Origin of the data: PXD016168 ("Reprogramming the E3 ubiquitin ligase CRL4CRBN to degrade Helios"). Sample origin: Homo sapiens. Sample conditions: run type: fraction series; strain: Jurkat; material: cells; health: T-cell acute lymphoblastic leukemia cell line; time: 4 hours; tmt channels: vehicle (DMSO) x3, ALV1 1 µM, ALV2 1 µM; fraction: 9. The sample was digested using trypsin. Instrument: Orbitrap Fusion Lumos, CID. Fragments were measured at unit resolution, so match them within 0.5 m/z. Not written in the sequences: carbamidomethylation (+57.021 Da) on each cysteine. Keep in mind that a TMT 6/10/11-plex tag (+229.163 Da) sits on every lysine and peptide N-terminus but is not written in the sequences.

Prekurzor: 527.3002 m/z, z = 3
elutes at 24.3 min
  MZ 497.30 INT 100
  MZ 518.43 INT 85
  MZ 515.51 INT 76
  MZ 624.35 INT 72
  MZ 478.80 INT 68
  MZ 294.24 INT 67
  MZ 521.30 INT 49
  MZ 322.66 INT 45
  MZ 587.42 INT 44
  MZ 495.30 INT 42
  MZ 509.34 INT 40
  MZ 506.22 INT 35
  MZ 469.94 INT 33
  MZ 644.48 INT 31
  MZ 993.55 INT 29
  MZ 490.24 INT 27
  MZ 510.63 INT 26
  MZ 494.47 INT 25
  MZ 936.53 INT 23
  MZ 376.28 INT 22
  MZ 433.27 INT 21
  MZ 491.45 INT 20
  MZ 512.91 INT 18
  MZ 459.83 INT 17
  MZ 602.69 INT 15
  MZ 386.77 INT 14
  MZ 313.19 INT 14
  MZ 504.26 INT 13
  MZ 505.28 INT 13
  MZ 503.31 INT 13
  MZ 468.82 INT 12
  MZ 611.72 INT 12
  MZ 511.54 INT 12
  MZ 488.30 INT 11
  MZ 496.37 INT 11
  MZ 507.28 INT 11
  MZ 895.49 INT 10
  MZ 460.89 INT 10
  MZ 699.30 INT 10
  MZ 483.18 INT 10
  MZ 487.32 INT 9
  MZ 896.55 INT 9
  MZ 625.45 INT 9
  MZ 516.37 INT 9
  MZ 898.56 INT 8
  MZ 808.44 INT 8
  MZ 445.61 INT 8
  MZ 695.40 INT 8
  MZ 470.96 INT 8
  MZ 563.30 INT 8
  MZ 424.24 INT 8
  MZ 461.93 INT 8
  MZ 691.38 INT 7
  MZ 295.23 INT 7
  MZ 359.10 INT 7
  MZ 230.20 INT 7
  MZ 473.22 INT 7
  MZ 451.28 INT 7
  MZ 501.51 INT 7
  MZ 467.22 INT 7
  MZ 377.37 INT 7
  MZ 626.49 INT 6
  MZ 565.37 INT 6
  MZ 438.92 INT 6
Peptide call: EPPAPSQGPGGK
Match probability: 99%
Formula: C64[13C]8H116N16[15N]2O21; Calculated mass: 1578.8772 Da; Precursor error: +1.0 ppm; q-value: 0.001; From protein: mRNA export factor GLE1 (GLE1, Q53GS7); Taxon: Homo sapiens
What each peak is:
mz,ion
376.28,y1
433.27,y2
490.24,y3
587.42,y4
294.24,y4²⁺
644.48,y5
322.66,y5²⁺
386.77,y6²⁺
478.80,y8²⁺
563.30,y10²⁺
359.10,b1
624.35,b4
808.44,b6
936.53,b7
468.82,b7²⁺
993.55,b8
497.30,b8²⁺
473.22,y3-NH3
459.83,b7-H2O²⁺
488.30,b8-H2O²⁺
565.37,b10-H2O²⁺
521.30,prec-H2O³⁺
377.37,y1 M+1
625.45,b4 M+1